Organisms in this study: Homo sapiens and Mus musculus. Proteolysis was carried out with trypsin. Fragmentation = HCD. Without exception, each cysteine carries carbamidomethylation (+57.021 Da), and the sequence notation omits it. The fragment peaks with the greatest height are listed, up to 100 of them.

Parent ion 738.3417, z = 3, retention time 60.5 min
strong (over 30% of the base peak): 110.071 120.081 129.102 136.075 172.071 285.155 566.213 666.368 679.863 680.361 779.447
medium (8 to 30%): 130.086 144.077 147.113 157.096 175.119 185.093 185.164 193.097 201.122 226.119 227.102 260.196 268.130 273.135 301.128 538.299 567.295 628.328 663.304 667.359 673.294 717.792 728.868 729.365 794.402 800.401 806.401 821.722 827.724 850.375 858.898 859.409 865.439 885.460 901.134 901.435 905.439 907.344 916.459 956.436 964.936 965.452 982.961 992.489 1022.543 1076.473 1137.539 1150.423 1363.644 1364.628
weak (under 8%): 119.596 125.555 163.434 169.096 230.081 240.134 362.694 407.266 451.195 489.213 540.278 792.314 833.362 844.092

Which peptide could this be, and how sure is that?
NGLPDHTDPEDNEIVCFLK
Certainty: 99%

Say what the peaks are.
110.071 [Imm-H] | 120.081 [Imm-F] | 129.102 [y1-H2O] | 130.086 [y1-NH3] | 144.077 [a2] | 147.113 [y1] | 172.071 [b2] | 260.196 [y2] | 268.130 [b3-NH3] | 285.155 [b3] | 407.266 [y3] | 451.195 [internal-PDHT] | 567.295 [y4] | 666.368 [y5] | 717.792 [b13(2+)] | 779.447 [y6] | 850.375 [b8] | 858.898 [y14(2+)] | 956.436 [y16-NH3(2+)] | 964.936 [y16(2+)] | 1022.543 [y8] | 1076.473 [b10] | 1363.644 [y11]

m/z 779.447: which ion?
The signal at m/z 779.447 is annotated y6: the last 6 residues (IVCFLK), charge 1+.